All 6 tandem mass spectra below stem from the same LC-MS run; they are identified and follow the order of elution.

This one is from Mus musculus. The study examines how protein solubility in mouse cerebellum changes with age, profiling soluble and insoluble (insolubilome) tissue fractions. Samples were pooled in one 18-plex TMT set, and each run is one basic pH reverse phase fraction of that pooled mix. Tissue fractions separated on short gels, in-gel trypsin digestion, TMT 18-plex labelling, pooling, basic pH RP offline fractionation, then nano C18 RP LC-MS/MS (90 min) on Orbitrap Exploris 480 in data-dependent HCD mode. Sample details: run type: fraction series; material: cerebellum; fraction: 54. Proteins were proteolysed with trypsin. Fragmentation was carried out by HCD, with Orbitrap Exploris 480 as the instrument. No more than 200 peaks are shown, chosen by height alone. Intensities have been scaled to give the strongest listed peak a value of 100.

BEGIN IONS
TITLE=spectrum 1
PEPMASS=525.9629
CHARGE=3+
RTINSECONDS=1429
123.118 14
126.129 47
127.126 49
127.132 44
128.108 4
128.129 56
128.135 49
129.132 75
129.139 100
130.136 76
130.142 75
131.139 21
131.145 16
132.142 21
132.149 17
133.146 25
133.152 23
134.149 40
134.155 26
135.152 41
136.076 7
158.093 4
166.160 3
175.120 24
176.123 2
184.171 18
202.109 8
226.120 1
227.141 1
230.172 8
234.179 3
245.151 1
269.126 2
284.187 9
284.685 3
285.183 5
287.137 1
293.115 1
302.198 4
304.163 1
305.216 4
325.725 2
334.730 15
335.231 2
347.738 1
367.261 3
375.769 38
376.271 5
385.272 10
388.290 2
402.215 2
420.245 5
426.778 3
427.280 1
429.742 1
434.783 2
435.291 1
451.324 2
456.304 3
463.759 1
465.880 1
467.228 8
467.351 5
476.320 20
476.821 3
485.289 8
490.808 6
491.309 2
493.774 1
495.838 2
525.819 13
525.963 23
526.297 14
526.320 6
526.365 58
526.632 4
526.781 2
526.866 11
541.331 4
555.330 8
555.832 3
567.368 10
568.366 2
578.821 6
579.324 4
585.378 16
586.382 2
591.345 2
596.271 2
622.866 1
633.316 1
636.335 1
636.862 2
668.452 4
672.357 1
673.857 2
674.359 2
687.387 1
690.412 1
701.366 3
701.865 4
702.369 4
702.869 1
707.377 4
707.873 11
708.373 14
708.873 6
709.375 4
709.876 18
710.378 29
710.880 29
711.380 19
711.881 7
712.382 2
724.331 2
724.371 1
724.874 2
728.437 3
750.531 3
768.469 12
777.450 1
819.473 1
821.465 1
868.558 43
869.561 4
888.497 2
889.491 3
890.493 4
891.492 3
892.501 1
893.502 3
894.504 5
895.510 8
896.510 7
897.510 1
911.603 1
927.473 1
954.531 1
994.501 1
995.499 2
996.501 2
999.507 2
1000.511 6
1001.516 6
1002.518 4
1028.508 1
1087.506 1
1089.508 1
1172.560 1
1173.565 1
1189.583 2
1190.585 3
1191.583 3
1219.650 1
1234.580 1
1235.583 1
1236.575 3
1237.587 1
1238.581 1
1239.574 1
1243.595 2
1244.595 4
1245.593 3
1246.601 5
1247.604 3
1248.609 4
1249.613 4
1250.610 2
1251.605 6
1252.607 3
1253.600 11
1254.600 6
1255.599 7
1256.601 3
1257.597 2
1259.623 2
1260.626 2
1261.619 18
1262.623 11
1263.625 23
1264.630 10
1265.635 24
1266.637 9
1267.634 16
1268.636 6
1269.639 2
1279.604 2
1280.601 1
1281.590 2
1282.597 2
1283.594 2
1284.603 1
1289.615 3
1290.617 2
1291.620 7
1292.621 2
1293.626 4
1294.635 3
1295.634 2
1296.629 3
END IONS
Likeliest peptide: [TMTpro]-DK[TMTpro]QEYER (probable, 90%)
Precursor mass error: +7.5 ppm | Protein's organism: Mus musculus
What each peak is:
175.120 y1
304.163 y2
467.228 y3
596.271 y4
724.331 y5
578.821 y6²⁺
420.245 b1
426.778 b2²⁺
490.808 b3²⁺
555.330 b4²⁺
636.862 b5²⁺
158.093 y1-NH3
287.137 y2-NH3
525.963 parent³⁺
136.076 immonium Y
305.216 intact tag
126.129 reporter
127.126 reporter
127.132 reporter
128.129 reporter
128.135 reporter
129.132 reporter
129.139 reporter
130.136 reporter
130.142 reporter
131.139 reporter
131.145 reporter
132.142 reporter
132.149 reporter
133.146 reporter
133.152 reporter
134.149 reporter
134.155 reporter
135.152 reporter
176.123 y1 isotope
427.280 b2²⁺ isotope
491.309 b3²⁺ isotope
526.297 parent³⁺ isotope
526.632 parent³⁺ 2nd isotope
555.832 b4²⁺ isotope
579.324 y6²⁺ isotope

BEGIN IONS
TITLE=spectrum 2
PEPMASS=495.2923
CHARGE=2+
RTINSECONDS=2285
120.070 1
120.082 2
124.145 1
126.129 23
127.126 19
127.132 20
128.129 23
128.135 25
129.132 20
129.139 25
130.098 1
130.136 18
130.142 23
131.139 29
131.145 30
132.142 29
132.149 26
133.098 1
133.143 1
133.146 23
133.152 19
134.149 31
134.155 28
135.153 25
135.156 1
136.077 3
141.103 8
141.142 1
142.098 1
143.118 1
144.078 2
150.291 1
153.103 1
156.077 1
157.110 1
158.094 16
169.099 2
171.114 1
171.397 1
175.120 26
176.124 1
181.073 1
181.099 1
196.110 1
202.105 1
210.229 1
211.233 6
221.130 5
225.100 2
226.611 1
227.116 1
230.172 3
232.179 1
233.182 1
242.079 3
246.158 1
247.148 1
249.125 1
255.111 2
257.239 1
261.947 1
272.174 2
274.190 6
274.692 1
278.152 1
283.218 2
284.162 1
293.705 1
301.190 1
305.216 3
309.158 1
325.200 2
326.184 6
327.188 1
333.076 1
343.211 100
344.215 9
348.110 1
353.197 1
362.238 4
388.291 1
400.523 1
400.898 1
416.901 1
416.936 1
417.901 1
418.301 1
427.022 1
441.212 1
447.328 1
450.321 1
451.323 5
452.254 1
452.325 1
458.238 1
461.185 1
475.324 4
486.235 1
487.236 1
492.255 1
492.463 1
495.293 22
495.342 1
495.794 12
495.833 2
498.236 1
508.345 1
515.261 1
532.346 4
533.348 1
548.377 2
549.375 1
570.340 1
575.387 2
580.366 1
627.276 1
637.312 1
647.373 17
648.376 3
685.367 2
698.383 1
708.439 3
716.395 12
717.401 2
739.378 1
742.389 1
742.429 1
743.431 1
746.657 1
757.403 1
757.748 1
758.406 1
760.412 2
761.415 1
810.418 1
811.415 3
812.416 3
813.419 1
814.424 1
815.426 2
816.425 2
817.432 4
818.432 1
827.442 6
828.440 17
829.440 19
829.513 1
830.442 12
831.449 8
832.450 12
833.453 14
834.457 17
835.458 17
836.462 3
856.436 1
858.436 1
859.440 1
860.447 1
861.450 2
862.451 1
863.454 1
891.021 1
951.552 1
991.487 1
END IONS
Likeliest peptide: [TMTpro]-LGGDAPR (probable, 90%)
Precursor mass error: +7.5 ppm | Protein's organism: Mus musculus
What each peak is:
175.120 y1
272.174 y2
343.211 y3
458.238 y4
515.261 y5
418.301 b1
475.324 b2
532.346 b3
647.373 b4
157.110 y1-H2O
158.094 y1-NH3
325.200 y3-H2O
326.184 y3-NH3
441.212 y4-NH3
498.236 y5-NH3
447.328 a2
495.293 parent²⁺
141.103 int(AP-CO)
169.099 int(AP)
305.216 intact tag
126.129 reporter
127.126 reporter
127.132 reporter
128.129 reporter
128.135 reporter
129.132 reporter
129.139 reporter
130.136 reporter
130.142 reporter
131.139 reporter
131.145 reporter
132.142 reporter
132.149 reporter
133.143 reporter
133.146 reporter
133.152 reporter
134.149 reporter
134.155 reporter
135.153 reporter
135.156 reporter
176.124 y1 isotope
327.188 y3-NH3 isotope
344.215 y3 isotope
495.794 parent²⁺ isotope
533.348 b3 isotope
648.376 b4 isotope

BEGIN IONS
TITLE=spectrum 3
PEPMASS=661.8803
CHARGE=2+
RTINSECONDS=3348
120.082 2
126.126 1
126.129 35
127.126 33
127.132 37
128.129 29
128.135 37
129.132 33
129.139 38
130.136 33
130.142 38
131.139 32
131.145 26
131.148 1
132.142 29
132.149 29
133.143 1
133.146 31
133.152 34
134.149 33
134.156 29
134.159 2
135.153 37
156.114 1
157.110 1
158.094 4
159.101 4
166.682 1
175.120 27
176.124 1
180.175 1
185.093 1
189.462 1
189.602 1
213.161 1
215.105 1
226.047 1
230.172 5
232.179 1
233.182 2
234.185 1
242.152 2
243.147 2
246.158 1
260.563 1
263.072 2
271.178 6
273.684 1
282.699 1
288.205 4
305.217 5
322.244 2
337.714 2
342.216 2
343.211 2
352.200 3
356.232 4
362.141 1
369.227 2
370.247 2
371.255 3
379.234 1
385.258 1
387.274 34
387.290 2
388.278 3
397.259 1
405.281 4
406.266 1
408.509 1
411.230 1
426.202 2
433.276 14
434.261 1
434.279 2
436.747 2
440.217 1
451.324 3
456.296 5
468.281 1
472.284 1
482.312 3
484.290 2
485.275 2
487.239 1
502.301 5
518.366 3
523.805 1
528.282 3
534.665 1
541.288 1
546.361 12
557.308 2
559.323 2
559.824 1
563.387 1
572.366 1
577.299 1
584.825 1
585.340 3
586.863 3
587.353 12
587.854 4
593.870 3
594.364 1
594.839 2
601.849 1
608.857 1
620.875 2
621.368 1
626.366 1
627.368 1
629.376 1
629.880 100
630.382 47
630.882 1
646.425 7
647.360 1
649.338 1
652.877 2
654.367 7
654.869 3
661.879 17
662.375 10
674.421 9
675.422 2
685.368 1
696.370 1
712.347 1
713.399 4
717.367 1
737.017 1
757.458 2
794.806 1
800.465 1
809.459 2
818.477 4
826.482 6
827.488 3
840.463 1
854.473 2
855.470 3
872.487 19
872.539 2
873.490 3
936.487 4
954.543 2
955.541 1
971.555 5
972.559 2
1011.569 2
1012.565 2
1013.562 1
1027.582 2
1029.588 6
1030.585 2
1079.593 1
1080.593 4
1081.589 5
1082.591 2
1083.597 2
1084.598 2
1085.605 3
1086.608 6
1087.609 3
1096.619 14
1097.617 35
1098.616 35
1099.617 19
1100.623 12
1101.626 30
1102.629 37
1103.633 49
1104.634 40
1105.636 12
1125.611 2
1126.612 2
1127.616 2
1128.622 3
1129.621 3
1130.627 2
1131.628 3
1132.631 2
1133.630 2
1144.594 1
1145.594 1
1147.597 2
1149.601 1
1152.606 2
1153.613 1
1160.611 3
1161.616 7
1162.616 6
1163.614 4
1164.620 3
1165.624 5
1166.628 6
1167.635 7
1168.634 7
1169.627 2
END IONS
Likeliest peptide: [TMTpro]-QLQM[Oxidation]DVIR (secure, 99%)
Precursor mass error: +8.4 ppm | Protein's organism: Mus musculus
What each peak is:
175.120 y1
288.205 y2
387.274 y3
502.301 y4
649.338 y5
433.276 b1
546.361 b2
674.421 b3
936.487 b5
157.110 y1-H2O
158.094 y1-NH3
271.178 y2-NH3
370.247 y3-NH3
484.290 y4-H2O
485.275 y4-NH3
585.340 y5-CH4SO
713.399 y6-CH4SO
826.482 y7-CH4SO
757.458 b4-CH4SO
872.487 b5-CH4SO
971.555 b6-CH4SO
405.281 a1
518.366 a2
646.425 a3
629.880 parent-CH4SO²⁺
652.877 parent-H2O²⁺
661.879 parent²⁺
362.141 int(M[Oxidation]DV)
305.217 intact tag
126.126 reporter
126.129 reporter
127.126 reporter
127.132 reporter
128.129 reporter
128.135 reporter
129.132 reporter
129.139 reporter
130.136 reporter
130.142 reporter
131.139 reporter
131.145 reporter
131.148 reporter
132.142 reporter
132.149 reporter
133.143 reporter
133.146 reporter
133.152 reporter
134.149 reporter
134.156 reporter
134.159 reporter
135.153 reporter
176.124 y1 isotope
388.278 y3 isotope
434.279 b1 isotope
630.382 parent-CH4SO²⁺ isotope
630.882 parent-CH4SO²⁺ 2nd isotope
662.375 parent²⁺ isotope
675.422 b3 isotope
827.488 y7-CH4SO isotope
873.490 b5-CH4SO isotope
972.559 b6-CH4SO isotope

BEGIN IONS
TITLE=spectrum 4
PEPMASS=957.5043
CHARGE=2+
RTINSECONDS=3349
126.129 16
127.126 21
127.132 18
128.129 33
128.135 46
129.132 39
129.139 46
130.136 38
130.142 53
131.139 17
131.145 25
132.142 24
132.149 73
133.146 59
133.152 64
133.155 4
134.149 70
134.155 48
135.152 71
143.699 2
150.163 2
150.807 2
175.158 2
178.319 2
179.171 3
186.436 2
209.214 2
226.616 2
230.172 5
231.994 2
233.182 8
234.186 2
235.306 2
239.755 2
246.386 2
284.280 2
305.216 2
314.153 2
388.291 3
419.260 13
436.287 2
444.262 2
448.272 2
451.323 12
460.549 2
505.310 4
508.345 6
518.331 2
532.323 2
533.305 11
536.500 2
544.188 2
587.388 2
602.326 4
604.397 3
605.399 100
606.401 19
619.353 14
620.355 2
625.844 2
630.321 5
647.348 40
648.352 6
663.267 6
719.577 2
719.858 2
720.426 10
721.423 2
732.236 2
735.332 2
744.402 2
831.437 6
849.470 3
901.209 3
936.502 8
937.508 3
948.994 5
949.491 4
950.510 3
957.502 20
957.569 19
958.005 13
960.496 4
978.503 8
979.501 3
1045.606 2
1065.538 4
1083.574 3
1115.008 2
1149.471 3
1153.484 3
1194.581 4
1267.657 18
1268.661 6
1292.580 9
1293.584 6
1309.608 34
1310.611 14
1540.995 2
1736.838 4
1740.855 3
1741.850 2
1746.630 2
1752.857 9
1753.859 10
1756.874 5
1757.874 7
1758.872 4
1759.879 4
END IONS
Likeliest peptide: [TMTpro]-NNNPSFSEDPGK[TMTpro] (secure, 99%)
Precursor mass error: +8.6 ppm
What each peak is:
451.323 y1
508.345 y2
605.399 y3
720.426 y4
849.470 y5
936.502 y6
1083.574 y7
1267.657 y9
419.260 b1
533.305 b2
647.348 b3
744.402 b4
831.437 b5
978.503 b6
1065.538 b7
1194.581 b8
1309.608 b9
587.388 y3-H2O
630.321 b3-NH3
960.496 b6-H2O
1292.580 b9-NH3
505.310 a2
619.353 a3
950.510 a6
948.994 parent-NH3²⁺
957.502 parent²⁺
663.267 int(PSFSED)
305.216 intact tag
126.129 reporter
127.126 reporter
127.132 reporter
128.129 reporter
128.135 reporter
129.132 reporter
129.139 reporter
130.136 reporter
130.142 reporter
131.139 reporter
131.145 reporter
132.142 reporter
132.149 reporter
133.146 reporter
133.152 reporter
133.155 reporter
134.149 reporter
134.155 reporter
135.152 reporter
606.401 y3 isotope
620.355 a3 isotope
648.352 b3 isotope
721.423 y4 isotope
937.508 y6 isotope
949.491 parent-NH3²⁺ isotope
958.005 parent²⁺ isotope
979.501 b6 isotope
1268.661 y9 isotope
1293.584 b9-NH3 isotope
1310.611 b9 isotope

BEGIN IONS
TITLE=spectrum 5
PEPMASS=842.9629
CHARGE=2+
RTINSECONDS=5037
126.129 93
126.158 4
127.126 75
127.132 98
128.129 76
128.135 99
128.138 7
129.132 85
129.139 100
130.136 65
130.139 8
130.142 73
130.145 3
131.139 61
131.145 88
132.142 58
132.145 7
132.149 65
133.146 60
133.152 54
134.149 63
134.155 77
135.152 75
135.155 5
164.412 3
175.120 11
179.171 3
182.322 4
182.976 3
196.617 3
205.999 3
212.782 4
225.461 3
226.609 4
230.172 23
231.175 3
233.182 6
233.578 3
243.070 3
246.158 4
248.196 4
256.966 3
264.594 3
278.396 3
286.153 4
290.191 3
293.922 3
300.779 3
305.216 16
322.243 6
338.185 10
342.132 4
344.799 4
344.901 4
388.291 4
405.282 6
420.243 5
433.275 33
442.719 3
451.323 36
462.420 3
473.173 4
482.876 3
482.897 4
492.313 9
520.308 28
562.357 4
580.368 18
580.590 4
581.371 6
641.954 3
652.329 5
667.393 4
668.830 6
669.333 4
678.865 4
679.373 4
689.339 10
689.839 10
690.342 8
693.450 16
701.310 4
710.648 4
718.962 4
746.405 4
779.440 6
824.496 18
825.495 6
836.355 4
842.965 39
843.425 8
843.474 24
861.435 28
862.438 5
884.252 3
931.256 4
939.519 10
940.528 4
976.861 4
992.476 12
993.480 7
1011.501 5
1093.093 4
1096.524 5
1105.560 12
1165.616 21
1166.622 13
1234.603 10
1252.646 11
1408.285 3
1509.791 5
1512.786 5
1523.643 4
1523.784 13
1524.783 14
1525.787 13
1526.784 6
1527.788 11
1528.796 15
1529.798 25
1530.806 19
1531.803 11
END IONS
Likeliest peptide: [TMTpro]-QSPEDMLEK[TMTpro] (secure, 99%)
Precursor mass error: +6.7 ppm | Protein's organism: Mus musculus
What each peak is:
451.323 y1
580.368 y2
693.450 y3
824.496 y4
939.519 y5
1165.616 y7
1252.646 y8
433.275 b1
520.308 b2
746.405 b4
861.435 b5
992.476 b6
1105.560 b7
1234.603 b8
562.357 y2-H2O
405.282 a1
492.313 a2
842.965 parent²⁺
342.132 int(PED)
473.173 int(PEDM)
305.216 intact tag
126.129 reporter
127.126 reporter
127.132 reporter
128.129 reporter
128.135 reporter
128.138 reporter
129.132 reporter
129.139 reporter
130.136 reporter
130.139 reporter
130.142 reporter
130.145 reporter
131.139 reporter
131.145 reporter
132.142 reporter
132.145 reporter
132.149 reporter
133.146 reporter
133.152 reporter
134.149 reporter
134.155 reporter
135.152 reporter
135.155 reporter
581.371 y2 isotope
825.495 y4 isotope
862.438 b5 isotope
940.528 y5 isotope
993.480 b6 isotope
1166.622 y7 isotope

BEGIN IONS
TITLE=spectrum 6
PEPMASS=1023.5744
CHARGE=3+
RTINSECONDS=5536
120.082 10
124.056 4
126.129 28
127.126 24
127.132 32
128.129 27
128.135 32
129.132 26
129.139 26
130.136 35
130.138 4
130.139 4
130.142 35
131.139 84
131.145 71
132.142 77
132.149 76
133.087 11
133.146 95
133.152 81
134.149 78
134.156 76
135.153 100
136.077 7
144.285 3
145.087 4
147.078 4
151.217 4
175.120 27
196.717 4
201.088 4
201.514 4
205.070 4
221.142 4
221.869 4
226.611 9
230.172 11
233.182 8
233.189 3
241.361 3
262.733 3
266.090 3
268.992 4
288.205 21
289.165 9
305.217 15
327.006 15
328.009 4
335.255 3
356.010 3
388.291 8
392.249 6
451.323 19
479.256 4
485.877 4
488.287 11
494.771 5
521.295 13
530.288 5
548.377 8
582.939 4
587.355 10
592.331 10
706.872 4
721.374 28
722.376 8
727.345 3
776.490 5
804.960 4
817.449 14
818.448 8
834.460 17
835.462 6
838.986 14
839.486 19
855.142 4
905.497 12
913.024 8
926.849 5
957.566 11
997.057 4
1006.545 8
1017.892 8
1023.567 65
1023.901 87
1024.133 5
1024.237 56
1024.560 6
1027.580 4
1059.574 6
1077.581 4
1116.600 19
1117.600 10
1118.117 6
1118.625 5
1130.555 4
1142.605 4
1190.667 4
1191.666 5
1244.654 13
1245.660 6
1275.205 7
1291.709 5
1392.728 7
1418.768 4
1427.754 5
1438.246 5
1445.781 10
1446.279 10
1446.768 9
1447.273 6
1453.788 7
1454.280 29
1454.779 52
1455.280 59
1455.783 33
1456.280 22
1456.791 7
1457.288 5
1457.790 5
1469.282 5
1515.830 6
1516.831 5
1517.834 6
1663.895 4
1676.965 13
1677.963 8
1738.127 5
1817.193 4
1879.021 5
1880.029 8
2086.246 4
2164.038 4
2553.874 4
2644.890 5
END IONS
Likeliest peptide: [TMTpro]-SEAELATALSDK[TMTpro]QGLETEVAELR (probable, 90%)
Precursor mass error: +15.6 ppm | Protein's organism: Mus musculus
What each peak is:
175.120 y1
288.205 y2
488.287 y4
587.355 y5
817.449 y7
1059.574 y9
530.288 y9²⁺
1116.600 y10
1244.654 y11
1676.965 y12
838.986 y12²⁺
1879.021 y14
1118.117 y18²⁺
392.249 b1
521.295 b2
592.331 b3
721.374 b4
834.460 b5
905.497 b6
1006.545 b7
1077.581 b8
1190.667 b9
1392.728 b11
913.024 b12²⁺
1017.892 parent-NH3³⁺
1023.567 parent³⁺
201.088 int(EA)
305.217 intact tag
126.129 reporter
127.126 reporter
127.132 reporter
128.129 reporter
128.135 reporter
129.132 reporter
129.139 reporter
130.136 reporter
130.138 reporter
130.139 reporter
130.142 reporter
131.139 reporter
131.145 reporter
132.142 reporter
132.149 reporter
133.146 reporter
133.152 reporter
134.149 reporter
134.156 reporter
135.153 reporter
722.376 b4 isotope
818.448 y7 isotope
835.462 b5 isotope
839.486 y12²⁺ isotope
1023.901 parent³⁺ isotope
1024.237 parent³⁺ 2nd isotope
1117.600 y10 isotope
1118.625 y18²⁺ isotope
1191.666 b9 isotope
1245.660 y11 isotope
1677.963 y12 isotope
1880.029 y14 isotope